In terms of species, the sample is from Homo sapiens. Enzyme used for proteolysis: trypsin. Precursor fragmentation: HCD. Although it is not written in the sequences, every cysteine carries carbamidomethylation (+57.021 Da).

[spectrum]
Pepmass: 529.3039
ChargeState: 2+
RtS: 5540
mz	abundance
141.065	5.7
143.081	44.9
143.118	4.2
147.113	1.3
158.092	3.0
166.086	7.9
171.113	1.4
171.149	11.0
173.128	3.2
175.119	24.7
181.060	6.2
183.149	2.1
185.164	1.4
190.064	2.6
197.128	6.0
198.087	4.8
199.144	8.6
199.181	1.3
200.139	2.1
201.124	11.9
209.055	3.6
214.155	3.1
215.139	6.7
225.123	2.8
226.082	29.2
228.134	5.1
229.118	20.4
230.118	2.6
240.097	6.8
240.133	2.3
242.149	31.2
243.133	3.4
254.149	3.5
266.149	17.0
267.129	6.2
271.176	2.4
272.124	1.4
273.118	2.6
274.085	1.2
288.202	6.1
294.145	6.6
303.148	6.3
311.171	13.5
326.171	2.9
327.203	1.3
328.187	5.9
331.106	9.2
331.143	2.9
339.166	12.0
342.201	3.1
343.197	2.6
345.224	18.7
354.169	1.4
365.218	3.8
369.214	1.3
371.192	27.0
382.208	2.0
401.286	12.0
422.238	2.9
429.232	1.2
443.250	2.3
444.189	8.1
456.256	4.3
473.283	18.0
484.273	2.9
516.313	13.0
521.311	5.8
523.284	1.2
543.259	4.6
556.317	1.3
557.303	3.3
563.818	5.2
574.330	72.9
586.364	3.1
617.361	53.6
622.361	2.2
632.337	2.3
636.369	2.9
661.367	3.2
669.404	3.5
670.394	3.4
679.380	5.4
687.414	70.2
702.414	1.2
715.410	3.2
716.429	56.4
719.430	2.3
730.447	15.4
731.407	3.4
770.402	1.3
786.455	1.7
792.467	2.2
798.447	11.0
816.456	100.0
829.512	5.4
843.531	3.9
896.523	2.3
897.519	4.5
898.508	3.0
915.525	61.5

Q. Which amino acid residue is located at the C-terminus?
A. R (arginine).

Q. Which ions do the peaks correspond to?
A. 175.119 -> y1 +R | 288.202 -> y2 +L | 345.224 -> y3 +G | 473.283 -> y4 +Q | 574.330 -> y5 +T | 687.414 -> y6 +L | 816.456 -> y7 +E | 915.525 -> y8 +V | 143.081 -> b1 +[+43.0058]-V | 242.149 -> b2 +V | 371.192 -> b3 +E | 484.273 -> b4 +L | 770.402 -> b7 +TQG | 158.092 -> y1-NH3 | 271.176 -> y2-NH3 | 456.256 -> y4-NH3 | 556.317 -> y5-H2O | 557.303 -> y5-NH3 | 669.404 -> y6-H2O | 670.394 -> y6-NH3 | 798.447 -> y7-H2O | 897.519 -> y8-H2O | 214.155 -> a2 | 343.197 -> a3 | 143.118 -> int(GL-CO) | 171.113 -> int(GL) | 197.128 -> int(LT-H2O) | 201.124 -> int(VE-CO) | 215.139 -> int(LT) | 225.123 -> int(EL-H2O) | 229.118 -> int(VE) | 243.133 -> int(EL) | 342.201 -> int(VEL) | 443.250 -> int(VELT)

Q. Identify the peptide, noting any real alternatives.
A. [+43.0058]-VVELTQGLR
Match confidence: 99%

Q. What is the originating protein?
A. C-type lectin domain family 11 member A (CLEC11A, Q9Y240), residues 136 to 144.

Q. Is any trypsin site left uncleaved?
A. None were missed.